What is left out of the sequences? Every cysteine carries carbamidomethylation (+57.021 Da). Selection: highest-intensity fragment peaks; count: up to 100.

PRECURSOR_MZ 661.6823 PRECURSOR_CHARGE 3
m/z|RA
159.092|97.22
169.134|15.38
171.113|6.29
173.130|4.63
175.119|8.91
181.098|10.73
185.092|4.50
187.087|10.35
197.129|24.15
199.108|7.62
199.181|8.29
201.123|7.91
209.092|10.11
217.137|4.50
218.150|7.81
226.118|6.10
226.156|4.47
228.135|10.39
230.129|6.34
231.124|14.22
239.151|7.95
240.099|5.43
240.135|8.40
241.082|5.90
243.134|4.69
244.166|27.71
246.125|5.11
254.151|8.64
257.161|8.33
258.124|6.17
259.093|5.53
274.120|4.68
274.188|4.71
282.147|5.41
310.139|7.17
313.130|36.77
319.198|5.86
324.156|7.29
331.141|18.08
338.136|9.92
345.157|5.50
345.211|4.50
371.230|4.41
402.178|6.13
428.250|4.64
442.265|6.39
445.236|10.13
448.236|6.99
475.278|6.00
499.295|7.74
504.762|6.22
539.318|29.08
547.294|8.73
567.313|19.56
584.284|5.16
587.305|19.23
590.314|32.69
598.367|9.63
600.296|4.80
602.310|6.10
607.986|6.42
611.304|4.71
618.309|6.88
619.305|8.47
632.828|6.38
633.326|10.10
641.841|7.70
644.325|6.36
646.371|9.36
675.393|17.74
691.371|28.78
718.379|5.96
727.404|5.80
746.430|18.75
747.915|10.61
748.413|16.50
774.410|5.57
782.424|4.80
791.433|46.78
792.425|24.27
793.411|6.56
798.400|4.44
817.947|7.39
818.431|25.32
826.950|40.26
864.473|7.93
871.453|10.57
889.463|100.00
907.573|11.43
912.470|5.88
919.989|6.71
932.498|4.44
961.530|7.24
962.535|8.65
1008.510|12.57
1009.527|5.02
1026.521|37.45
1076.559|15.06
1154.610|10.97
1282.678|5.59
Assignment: GSWASLVQKHPTTPSSTAK (0.99)
Formula: C87H139N25O28
Calculated mass: 1982.0221 Da
Precursor error: +1.5 ppm
Explained intensity: 57%
Protein's organism: Homo sapiens
Measured neutral mass: 1982.025 Da
Termini: one end was not made by the enzyme
Stretches of unproven order: G1-S2, L6-V7, P11-T13, P14-S16, A18-K19
Peak assignments: 218.150 is y2 +AK | 319.198 is y3 +T | 590.314 is y6 +PSS | 889.463 is y9 +PTT | 445.236 is y9++ | 1026.521 is y10 +H | 1154.610 is y11 +K | 1282.678 is y12 +Q | 641.841 is y12++ | 747.915 is y14++ +LV | 791.433 is y15++ +S | 826.950 is y16++ +A | 919.989 is y17++ +W | 331.141 is b3 +GSW | 402.178 is b4 +A | 201.123 is y2-NH3 | 871.453 is y9-H2O | 1008.510 is y10-H2O | 504.762 is y10-H2O++ | 632.828 is y12-H2O++ | 633.326 is y12-NH3++ | 782.424 is y15-H2O++ | 817.947 is y16-H2O++ | 818.431 is y16-NH3++ | 313.130 is b3-H2O | 584.284 is b6-H2O | 1076.559 is b10-H2O | 587.305 is b11-H2O++ | 171.113 is int(PT-CO) | 181.098 is int(PT-H2O) | 185.092 is int(PS) | 199.108 is int(PT) | 228.135 is int(VQ) | 230.129 is int(WA-CO) | 246.125 is int(SW-CO) | 257.161 is int(QK) | 258.124 is int(WA) | 274.120 is int(SW) | 345.157 is int(SWA) | 371.230 is int(ASLV) | 428.250 is int(SLVQ) | 159.092 is imm(W) | 748.413 is y14++ isotope

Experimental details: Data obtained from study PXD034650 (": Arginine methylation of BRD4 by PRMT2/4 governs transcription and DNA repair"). In terms of species, the sample is from Homo sapiens. Conditions of this sample: strain: HEK293T; material: Myc-BRD4 immunoprecipitate gel band; genotype: overexpression of Myc-BRD4. Digestion: trypsin. Acquired on Orbitrap Fusion Lumos with HCD.